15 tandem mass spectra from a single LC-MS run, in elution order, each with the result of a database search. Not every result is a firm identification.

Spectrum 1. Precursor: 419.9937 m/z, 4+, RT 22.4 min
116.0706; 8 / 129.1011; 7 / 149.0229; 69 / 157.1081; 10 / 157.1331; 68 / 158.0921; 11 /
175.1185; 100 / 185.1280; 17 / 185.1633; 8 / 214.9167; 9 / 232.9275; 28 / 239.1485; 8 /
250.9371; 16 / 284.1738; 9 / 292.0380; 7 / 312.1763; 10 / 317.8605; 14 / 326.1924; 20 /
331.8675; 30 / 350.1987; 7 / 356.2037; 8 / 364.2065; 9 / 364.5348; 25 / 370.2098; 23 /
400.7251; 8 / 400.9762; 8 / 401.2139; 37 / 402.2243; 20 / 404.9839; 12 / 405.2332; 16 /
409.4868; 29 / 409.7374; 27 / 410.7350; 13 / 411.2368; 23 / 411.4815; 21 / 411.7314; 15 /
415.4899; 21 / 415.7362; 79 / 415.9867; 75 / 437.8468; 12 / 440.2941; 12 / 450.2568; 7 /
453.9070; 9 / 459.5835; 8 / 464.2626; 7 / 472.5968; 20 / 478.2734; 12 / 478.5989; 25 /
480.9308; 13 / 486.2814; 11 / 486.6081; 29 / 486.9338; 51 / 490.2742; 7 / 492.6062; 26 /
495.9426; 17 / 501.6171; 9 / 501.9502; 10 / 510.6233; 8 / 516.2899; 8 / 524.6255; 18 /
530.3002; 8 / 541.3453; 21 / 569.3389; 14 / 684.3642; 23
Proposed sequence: ALVREDRGGRRVHR (prob. 0.99)
Modifications: none; Intensity explained: 44%; Cleavages seen: 7 of 13
Peak annotations: y1-H2O = 157.1081, a2 = 157.1331, y1-NH3 = 158.0921, y1 = 175.1185, b2 = 185.1280, y4(2+) = 284.1738, y2 = 312.1763, y8(3+) = 331.8675, y9(3+) = 370.2098, y7-NH3(2+) = 410.7350, b7-H2O(2+) = 411.7314, parent-H2O(4+) = 415.4899, parent-NH3(4+) = 415.7362, parent-NH3(4+) M+1 = 415.9867, b4 = 440.2941, b13(3+) = 501.6171, b13(3+) M+1 = 501.9502, a5 = 541.3453, b5 = 569.3389, b6 = 684.3642

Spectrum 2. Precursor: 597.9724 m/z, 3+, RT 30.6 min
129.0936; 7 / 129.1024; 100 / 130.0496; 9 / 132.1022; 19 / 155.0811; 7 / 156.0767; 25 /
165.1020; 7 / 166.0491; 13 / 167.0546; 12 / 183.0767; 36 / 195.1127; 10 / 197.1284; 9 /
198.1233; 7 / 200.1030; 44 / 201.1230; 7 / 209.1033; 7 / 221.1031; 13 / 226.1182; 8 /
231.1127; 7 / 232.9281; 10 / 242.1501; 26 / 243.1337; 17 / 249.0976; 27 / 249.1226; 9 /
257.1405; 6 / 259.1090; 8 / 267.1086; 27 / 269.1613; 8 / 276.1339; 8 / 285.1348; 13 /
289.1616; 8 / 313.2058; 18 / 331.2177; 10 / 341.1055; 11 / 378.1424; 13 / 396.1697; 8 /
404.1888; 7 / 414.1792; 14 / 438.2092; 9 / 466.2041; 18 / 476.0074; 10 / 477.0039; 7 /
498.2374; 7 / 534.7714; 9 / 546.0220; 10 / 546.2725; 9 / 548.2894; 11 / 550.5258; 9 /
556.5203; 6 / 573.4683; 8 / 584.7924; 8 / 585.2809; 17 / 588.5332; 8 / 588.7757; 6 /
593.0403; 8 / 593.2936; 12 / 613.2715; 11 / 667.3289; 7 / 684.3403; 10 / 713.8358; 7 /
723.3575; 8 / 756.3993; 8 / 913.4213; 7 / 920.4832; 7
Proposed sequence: AQEHFGKDKSKEFQL (prob. 0.90)
Modifications: none; Intensity explained: 26%; Cleavages seen: 5 of 14
Peak annotations: y1 = 132.1022, b2-NH3 = 183.0767, b2 = 200.1030, y2-H2O = 242.1501, y2-NH3 = 243.1337, a4 = 438.2092, b4 = 466.2041, a5 = 585.2809, b5 = 613.2715, b12-H2O(2+) = 684.3403, b8 = 913.4213

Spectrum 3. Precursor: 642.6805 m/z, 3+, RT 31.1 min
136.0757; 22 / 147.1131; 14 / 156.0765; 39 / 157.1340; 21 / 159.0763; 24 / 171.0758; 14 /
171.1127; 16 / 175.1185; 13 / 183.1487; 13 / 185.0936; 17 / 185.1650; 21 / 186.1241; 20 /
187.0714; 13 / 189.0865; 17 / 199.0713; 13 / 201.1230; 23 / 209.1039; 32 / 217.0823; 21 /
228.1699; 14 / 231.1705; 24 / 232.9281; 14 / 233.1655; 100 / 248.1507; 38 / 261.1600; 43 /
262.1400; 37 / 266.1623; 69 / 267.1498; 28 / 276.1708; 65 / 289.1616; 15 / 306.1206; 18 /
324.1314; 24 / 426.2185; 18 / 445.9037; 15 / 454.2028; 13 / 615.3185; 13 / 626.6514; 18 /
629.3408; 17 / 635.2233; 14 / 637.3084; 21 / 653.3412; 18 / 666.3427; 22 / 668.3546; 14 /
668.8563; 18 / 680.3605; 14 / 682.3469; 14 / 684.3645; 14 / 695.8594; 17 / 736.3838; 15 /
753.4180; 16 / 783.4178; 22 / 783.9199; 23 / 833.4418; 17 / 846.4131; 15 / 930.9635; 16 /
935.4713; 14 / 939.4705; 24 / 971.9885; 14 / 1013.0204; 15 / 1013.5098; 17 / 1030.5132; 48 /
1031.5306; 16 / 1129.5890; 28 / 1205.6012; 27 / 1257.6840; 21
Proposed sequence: IFFKGKWERPFEVKD (prob. 0.90)
Modifications: none; Intensity explained: 20%; Cleavages seen: 5 of 14
Peak annotations: a2 = 233.1655, b2 = 261.1600, y2 = 262.1400, y11(2+) = 695.8594, b12(2+) = 783.4178, b12(2+) M+1 = 783.9199, y13(2+) = 833.4418, y9 = 1205.6012

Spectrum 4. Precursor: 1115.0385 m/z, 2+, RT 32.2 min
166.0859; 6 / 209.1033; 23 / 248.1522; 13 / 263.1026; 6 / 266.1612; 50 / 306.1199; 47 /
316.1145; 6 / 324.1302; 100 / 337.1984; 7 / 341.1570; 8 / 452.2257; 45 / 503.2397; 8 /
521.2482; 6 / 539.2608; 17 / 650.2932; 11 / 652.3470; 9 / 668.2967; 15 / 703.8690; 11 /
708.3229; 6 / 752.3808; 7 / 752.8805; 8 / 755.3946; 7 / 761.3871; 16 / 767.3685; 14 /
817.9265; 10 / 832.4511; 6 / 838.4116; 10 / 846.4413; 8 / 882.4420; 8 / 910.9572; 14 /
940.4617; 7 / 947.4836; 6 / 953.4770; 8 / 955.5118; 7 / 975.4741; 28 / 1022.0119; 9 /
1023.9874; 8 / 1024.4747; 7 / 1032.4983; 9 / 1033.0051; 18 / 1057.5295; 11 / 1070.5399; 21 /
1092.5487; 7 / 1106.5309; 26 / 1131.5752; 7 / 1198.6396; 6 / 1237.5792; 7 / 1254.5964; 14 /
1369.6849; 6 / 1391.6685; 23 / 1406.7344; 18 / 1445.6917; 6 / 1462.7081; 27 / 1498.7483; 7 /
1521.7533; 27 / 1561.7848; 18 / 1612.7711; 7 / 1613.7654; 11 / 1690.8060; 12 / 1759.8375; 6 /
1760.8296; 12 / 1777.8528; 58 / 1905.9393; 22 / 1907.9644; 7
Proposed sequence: DAHKSEVAHRFKDLGEENF (prob. 0.99)
Modifications: none; Intensity explained: 84%; Cleavages seen: 16 of 18
Peak annotations: y1 = 166.0859, internal AH = 209.1033, y2-NH3 = 263.1026, internal HK = 266.1612, b3-H2O = 306.1199, internal GEE = 316.1145, b3 = 324.1302, internal AHK = 337.1984, b4 = 452.2257, b5-H2O = 521.2482, b5 = 539.2608, b6-H2O = 650.2932, b6 = 668.2967, b12(2+) = 703.8690, y6 = 708.3229, b13-H2O(2+) = 752.3808, b13-NH3(2+) = 752.8805, b13(2+) = 761.3871, b7 = 767.3685, b14(2+) = 817.9265, b8 = 838.4116, b15(2+) = 846.4413, b16(2+) = 910.9572, y16(2+) = 953.4770, b9 = 975.4741, y17(2+) = 1022.0119, b18-NH3(2+) = 1023.9874, b18(2+) = 1032.4983, b18(2+) M+1 = 1033.0051, y18(2+) = 1057.5295, parent-NH3(2+) = 1106.5309, b10 = 1131.5752, y10-NH3 = 1237.5792, y10 = 1254.5964, y11 = 1391.6685, b12 = 1406.7344, y12-NH3 = 1445.6917, y12 = 1462.7081, b13 = 1521.7533, y13 = 1561.7848, y14 = 1690.8060, y15-H2O = 1759.8375, y15-NH3 = 1760.8296, y15 = 1777.8528, y16 = 1905.9393

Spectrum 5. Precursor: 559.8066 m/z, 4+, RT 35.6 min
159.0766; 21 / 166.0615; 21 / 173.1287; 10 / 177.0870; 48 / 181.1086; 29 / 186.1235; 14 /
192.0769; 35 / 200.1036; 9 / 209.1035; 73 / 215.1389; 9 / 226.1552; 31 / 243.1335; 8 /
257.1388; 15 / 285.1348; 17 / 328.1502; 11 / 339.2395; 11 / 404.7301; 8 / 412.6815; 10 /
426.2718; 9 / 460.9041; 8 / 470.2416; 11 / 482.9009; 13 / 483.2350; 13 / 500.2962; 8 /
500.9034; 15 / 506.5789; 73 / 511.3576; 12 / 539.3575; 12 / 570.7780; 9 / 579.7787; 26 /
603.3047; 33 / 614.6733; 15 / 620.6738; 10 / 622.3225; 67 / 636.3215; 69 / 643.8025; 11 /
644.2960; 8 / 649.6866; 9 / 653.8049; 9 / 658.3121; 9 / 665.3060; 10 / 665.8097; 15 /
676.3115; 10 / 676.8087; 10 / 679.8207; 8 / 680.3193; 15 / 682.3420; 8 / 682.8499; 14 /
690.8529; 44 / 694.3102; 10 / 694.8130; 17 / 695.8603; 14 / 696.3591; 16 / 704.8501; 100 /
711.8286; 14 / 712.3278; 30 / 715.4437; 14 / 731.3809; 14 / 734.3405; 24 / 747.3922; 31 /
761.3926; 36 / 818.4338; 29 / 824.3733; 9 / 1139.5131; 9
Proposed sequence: LENEDRRSASLHLPKLSITG (prob. 0.90)
Modifications: none; Intensity explained: 28%; Cleavages seen: 8 of 19
Peak annotations: y2-H2O = 159.0766, y2 = 177.0870, a2 = 215.1389, b2 = 243.1335, internal LPK = 339.2395, internal PKLS = 426.2718, internal PKLSI = 539.3575, b10-H2O(2+) = 570.7780, b10(2+) = 579.7787, b16(3+) = 620.6738, b11(2+) = 636.3215, b17(3+) = 649.6866, b12(2+) = 704.8501, b13(2+) = 761.3926

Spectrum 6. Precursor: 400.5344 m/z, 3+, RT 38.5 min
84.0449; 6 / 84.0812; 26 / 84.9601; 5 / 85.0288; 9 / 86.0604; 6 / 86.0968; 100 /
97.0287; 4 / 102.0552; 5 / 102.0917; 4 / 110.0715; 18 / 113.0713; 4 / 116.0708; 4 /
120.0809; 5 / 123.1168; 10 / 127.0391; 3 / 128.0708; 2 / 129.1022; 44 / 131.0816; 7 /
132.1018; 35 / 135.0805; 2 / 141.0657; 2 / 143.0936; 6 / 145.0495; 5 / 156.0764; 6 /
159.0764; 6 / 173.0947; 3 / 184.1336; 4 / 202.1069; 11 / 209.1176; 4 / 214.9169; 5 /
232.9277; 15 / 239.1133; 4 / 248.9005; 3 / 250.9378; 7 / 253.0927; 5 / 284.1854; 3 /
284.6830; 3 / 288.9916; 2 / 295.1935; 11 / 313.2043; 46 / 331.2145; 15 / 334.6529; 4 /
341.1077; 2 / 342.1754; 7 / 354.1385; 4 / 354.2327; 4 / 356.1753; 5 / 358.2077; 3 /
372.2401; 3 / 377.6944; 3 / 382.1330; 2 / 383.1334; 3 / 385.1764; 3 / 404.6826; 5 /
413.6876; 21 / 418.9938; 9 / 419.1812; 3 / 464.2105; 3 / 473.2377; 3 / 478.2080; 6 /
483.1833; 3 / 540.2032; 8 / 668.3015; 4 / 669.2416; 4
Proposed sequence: GTKADTHDEIL (prob. 0.90)
Modifications: none; Intensity explained: 45%; Cleavages seen: 7 of 10
Peak annotations: imm E-H2O = 84.0449, imm K-NH3 = 84.0812, imm L/I = 86.0968, imm E = 102.0552, imm H = 110.0715, a2 = 131.0816, y1 = 132.1018, b2-H2O = 141.0657, b2 = 159.0764, internal DTH = 354.1385, b7(2+) = 356.1753, b4 = 358.2077, internal HDE = 382.1330, b8-H2O(2+) = 404.6826, b8(2+) = 413.6876, b5 = 473.2377, b9(2+) = 478.2080, internal THDE = 483.1833

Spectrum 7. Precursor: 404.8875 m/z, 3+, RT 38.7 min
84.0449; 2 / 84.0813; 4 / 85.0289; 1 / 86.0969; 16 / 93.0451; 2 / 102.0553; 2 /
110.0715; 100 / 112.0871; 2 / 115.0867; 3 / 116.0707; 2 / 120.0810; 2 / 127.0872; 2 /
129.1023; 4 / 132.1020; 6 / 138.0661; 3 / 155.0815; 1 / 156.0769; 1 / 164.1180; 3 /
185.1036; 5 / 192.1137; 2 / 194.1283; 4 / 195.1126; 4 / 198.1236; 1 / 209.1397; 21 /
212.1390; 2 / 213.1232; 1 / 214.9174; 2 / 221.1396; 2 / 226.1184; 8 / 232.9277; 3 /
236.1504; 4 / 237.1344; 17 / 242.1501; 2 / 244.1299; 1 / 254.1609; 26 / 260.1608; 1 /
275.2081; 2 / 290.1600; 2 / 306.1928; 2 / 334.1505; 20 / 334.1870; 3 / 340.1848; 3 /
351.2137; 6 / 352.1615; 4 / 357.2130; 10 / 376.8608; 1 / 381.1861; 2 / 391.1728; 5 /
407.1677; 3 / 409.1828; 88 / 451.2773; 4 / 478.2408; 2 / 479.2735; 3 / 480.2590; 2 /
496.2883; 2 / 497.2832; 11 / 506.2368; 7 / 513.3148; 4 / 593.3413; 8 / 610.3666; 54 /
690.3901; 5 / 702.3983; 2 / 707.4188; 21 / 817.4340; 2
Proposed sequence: HVDGPPPRPQL (prob. 0.99)
Modifications: none; Intensity explained: 84%; Cleavages seen: 9 of 10
Peak annotations: imm Q-NH3 = 84.0449, imm L/I = 86.0969, imm H = 110.0715, imm R-NH3 = 112.0871, internal GP-CO = 127.0872, y1 = 132.1020, internal GP = 155.0815, internal PP = 195.1126, internal PQ-CO = 198.1236, a2 = 209.1397, internal PQ = 226.1184, b2 = 237.1344, y2-H2O = 242.1501, internal PR = 254.1609, y2 = 260.1608, b3-H2O = 334.1505, y3-NH3 = 340.1848, internal PPR = 351.2137, b3 = 352.1615, y3 = 357.2130, a4 = 381.1861, b4-H2O = 391.1728, b4 = 409.1828, a5 = 478.2408, internal PRPQ = 479.2735, y4-NH3 = 496.2883, b5 = 506.2368, y4 = 513.3148, y5-NH3 = 593.3413, y5 = 610.3666, y6-NH3 = 690.3901, y6 = 707.4188

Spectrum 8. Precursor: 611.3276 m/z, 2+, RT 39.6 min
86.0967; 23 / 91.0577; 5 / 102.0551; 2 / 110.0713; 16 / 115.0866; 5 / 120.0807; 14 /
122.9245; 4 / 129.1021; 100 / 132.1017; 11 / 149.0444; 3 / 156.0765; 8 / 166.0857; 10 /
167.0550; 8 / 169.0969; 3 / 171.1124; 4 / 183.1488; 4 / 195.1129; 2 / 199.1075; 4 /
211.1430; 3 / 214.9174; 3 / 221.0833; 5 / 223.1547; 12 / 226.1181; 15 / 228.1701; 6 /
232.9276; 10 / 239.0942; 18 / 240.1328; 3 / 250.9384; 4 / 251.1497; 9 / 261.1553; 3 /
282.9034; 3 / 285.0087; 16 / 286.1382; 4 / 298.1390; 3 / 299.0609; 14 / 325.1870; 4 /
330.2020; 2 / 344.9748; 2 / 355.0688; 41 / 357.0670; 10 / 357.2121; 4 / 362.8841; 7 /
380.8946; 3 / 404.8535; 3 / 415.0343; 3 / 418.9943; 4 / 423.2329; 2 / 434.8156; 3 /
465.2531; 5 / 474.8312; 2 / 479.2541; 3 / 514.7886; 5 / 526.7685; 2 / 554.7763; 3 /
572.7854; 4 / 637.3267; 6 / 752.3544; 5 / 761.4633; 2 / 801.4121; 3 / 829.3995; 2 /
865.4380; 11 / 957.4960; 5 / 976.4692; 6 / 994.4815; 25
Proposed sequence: VKELDRDTVF (prob. 0.98)
Modifications: none; Intensity explained: 23%; Cleavages seen: 6 of 9
Peak annotations: imm L/I = 86.0967, imm E = 102.0551, imm F = 120.0807, y1 = 166.0857, b2-NH3 = 211.1430, b2 = 228.1701, b3 = 357.2121, b8(2+) = 479.2541, y5 = 637.3267, y6 = 752.3544, y7 = 865.4380, b8 = 957.4960, y8-H2O = 976.4692, y8 = 994.4815

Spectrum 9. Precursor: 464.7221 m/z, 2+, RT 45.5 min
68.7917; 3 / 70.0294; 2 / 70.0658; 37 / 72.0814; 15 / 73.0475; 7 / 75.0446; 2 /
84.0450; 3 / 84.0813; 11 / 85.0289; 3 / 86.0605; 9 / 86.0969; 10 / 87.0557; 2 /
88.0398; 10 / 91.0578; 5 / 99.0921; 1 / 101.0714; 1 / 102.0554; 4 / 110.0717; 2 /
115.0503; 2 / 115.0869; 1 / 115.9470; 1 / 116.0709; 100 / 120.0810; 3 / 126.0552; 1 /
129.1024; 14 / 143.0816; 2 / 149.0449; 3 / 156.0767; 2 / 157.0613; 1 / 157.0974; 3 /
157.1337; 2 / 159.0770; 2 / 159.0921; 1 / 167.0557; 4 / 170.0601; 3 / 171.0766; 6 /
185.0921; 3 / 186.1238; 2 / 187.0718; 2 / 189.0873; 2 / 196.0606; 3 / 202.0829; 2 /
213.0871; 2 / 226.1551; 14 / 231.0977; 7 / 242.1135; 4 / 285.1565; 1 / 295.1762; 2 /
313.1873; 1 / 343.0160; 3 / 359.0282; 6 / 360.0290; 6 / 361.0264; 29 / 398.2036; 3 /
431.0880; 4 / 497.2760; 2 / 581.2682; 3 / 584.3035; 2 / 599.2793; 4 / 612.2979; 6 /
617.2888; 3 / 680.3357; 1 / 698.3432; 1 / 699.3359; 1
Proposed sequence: GGSPKGDVDP (prob. 0.75)
Peak annotations: imm P = 70.0658, imm V = 72.0814, imm K-NH3 = 84.0813, a2 = 87.0557, imm D = 88.0398, b2 = 115.0503, y1 = 116.0709, internal SP-CO = 157.0974, internal SP = 185.0921, internal KG = 186.1238, b3 = 202.0829, y2-H2O = 213.0871, internal PK = 226.1551, y2 = 231.0977, internal GSP = 242.1135, internal SPK-H2O = 295.1762, internal SPK = 313.1873, internal PKGD = 398.2036, internal PKGDV = 497.2760, b7-H2O = 581.2682, b7 = 599.2793, y6-H2O = 612.2979, b8-H2O = 680.3357, b8 = 698.3432

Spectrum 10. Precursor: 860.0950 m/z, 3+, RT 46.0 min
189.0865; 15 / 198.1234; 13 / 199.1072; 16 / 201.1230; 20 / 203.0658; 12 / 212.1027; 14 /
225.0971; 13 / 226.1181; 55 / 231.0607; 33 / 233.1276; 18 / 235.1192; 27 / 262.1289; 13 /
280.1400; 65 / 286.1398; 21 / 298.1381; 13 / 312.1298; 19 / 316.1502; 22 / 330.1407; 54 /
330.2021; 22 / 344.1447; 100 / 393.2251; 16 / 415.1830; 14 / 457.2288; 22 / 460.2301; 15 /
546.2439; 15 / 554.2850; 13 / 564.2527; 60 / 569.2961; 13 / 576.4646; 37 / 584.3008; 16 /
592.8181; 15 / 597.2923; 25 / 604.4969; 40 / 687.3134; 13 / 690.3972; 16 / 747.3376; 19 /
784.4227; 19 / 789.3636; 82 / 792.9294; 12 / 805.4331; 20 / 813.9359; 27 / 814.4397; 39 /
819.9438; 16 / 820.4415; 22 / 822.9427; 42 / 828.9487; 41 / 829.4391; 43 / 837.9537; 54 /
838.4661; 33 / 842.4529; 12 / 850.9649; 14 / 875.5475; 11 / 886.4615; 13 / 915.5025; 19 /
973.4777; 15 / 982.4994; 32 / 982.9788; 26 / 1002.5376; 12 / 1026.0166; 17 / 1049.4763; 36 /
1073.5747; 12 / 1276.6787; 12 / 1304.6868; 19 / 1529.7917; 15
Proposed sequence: DDILASPPRLPEPQPYPGAPHHSS (prob. 0.90)
Modifications: none; Intensity explained: 46%; Cleavages seen: 11 of 23
Peak annotations: a2 = 203.0658, y4-H2O(2+) = 225.0971, internal PGA = 226.1181, b2 = 231.0607, y3-H2O = 312.1298, a3 = 316.1502, y3 = 330.1407, b3 = 344.1447, b4 = 457.2288, internal PGAPH = 460.2301, y5-H2O = 546.2439, y5 = 564.2527, b6-H2O = 597.2923, internal PPRLPE = 690.3972, y8 = 789.3636, b15(2+) = 813.9359, b15(2+) M+1 = 814.4397, b16-H2O(2+) = 886.4615, y18-H2O(2+) = 973.4777, y18(2+) = 982.4994, y19(2+) = 1026.0166, y10 = 1049.4763, b12 = 1304.6868, b14 = 1529.7917

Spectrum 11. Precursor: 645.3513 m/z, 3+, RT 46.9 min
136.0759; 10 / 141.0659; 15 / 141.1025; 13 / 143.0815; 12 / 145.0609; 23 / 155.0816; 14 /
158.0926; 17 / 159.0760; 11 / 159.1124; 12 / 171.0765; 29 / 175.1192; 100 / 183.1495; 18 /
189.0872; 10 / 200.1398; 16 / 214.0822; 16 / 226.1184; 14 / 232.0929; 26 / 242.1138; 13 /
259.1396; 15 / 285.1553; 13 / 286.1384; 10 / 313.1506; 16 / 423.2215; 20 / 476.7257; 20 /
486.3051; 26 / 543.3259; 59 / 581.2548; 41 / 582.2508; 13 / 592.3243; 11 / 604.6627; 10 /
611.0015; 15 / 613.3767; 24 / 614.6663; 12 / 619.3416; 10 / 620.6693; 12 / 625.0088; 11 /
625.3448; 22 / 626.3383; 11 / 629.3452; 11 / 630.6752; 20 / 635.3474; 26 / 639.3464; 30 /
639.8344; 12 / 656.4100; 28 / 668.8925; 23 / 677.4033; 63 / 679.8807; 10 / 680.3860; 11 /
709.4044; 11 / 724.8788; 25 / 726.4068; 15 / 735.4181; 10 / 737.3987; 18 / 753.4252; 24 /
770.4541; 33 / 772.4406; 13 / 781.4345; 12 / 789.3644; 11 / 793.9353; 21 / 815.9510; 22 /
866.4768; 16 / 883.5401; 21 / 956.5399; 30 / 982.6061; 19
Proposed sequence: SVCKASNRRPSVYLPTR (prob. 0.35)
Peak annotations: imm Y = 136.0759, y1-NH3 = 158.0926, a2 = 159.1124, y1 = 175.1192, y2-NH3 = 259.1396, y4 = 486.3051, parent-H2O(3+) = 639.3464, y11(2+) = 679.8807, y11(2+) M+1 = 680.3860, b13(2+) = 724.8788

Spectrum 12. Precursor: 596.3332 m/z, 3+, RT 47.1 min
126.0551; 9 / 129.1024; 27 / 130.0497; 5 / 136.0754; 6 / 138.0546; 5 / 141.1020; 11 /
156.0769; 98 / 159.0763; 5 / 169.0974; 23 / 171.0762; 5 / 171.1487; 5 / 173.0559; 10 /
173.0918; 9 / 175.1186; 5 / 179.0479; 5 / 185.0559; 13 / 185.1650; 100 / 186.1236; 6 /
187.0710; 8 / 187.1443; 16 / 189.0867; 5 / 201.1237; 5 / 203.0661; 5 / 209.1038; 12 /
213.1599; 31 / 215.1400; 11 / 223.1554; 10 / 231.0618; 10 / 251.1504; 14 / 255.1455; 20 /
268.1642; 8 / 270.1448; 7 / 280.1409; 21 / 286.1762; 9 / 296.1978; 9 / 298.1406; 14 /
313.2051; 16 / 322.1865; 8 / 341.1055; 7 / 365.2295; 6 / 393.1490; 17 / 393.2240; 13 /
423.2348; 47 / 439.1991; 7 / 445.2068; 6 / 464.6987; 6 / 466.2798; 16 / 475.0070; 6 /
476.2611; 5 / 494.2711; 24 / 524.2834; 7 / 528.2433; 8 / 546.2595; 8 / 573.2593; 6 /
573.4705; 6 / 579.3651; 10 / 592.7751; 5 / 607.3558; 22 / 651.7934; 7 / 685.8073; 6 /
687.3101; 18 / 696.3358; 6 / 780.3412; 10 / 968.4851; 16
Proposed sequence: LVTLAAHLPAEFTPAVH (prob. 0.90)
Modifications: none; Intensity explained: 48%; Cleavages seen: 6 of 16
Peak annotations: y1 = 156.0769, a2 = 185.1650, b2 = 213.1599, y2 = 255.1455, internal PAV = 268.1642, internal TPA = 270.1448, internal AAH = 280.1409, internal TLA = 286.1762, b3-H2O = 296.1978, internal PAE = 298.1406, internal AHL = 322.1865, internal LAAH = 393.2240, y4 = 423.2348, internal PAEF = 445.2068, y5 = 524.2834, internal PAEFT = 546.2595, y9 = 968.4851

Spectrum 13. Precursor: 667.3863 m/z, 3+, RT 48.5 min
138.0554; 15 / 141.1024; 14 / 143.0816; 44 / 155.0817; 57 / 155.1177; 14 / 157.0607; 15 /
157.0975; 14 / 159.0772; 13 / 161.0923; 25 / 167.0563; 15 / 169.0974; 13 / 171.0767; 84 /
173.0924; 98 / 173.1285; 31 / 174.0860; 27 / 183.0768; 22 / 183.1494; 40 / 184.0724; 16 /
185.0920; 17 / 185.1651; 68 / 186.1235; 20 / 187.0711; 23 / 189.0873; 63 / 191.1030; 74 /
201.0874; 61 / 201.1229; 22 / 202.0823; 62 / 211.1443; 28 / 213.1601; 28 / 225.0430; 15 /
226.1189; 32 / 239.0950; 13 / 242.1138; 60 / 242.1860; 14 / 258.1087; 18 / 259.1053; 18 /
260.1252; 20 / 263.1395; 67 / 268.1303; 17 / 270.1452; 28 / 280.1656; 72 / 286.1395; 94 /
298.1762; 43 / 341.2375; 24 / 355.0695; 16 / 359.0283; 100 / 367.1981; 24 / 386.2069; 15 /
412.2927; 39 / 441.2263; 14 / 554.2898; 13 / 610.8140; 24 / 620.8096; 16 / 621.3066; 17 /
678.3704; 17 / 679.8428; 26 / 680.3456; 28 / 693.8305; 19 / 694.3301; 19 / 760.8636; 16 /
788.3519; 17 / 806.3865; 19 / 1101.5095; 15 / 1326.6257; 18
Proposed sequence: VLKAPDKNVIFSPLSISTA (prob. 0.60)
Peak annotations: y2-H2O = 173.0924, a2 = 185.1651, y2 = 191.1030, b2 = 213.1601, y3-H2O = 260.1252, b4 = 412.2927

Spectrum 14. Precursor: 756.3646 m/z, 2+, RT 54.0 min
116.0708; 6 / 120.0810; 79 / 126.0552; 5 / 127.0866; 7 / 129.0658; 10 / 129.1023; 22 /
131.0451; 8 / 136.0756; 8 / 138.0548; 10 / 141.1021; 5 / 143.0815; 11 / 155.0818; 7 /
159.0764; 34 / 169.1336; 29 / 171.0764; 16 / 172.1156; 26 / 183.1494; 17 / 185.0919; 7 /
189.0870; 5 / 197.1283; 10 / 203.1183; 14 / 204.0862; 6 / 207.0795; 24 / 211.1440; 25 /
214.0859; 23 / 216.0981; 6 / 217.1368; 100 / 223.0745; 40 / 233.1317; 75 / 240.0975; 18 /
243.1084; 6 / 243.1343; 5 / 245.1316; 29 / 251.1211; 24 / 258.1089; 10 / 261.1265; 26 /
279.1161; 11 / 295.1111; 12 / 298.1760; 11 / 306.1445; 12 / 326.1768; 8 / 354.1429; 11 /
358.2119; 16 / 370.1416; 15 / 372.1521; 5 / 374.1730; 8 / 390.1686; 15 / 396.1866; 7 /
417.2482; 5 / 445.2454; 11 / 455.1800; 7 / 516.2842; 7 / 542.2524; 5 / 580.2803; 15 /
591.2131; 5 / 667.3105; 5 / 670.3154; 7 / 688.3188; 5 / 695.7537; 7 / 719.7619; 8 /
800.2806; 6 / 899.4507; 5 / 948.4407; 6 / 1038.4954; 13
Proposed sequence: MIEQNTKSPLFM[Oxidation]G (prob. 0.90) / M[Oxidation]IEQNTKSPLFMG (prob. 0.10)
The fragments leave the site open.
Modifications: oxidation on M12; Intensity explained: 40%; Cleavages seen: 6 of 12
Peak annotations (best match): imm F = 120.0810, y2-CH4SO = 159.0764, a2 = 217.1368, y2 = 223.0745, b2 = 245.1316, internal SPL = 298.1760, y3-CH4SO = 306.1445, internal EQN-H2O = 354.1429, internal PLF = 358.2119, y3 = 370.1416, internal EQN = 372.1521, b3 = 374.1730, internal SPLF = 445.2454, y5-CH4SO = 516.2842, y5 = 580.2803, y6 = 667.3105

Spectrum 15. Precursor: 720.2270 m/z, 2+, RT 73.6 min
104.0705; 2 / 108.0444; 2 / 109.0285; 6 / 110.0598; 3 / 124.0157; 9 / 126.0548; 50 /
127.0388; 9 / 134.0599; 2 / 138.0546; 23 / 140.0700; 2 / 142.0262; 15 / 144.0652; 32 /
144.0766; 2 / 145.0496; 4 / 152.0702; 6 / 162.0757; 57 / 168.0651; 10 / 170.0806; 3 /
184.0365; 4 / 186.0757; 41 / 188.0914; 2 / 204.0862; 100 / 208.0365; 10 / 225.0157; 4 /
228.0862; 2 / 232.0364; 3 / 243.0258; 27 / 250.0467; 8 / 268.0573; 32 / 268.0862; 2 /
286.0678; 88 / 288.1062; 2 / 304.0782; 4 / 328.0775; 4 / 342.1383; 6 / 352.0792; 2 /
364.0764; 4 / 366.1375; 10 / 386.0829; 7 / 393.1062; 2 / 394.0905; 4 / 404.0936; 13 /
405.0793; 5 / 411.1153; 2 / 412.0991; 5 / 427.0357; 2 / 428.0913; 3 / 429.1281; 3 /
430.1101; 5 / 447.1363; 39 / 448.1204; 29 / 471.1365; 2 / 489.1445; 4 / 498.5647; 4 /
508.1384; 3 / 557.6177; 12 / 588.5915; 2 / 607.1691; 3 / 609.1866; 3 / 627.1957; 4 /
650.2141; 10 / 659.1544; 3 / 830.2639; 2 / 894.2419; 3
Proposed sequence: no peptide assigned

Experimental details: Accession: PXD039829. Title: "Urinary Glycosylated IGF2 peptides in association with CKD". organism=Homo sapiens. Urine from two healthy volunteers and eight chronic kidney disease patients was analysed by CE-MS/MS to identify naturally occurring O-linked glycopeptides, mainly from IGF2. The design is a small discovery set, with associations tested in a separate large urinary peptide database. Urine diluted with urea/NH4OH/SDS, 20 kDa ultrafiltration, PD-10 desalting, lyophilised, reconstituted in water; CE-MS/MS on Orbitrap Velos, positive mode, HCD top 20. Recorded for this sample: material: urine; method: CE-MS/MS, Orbitrap Velos, positive mode, HCD. Enzyme: none (no digestion step).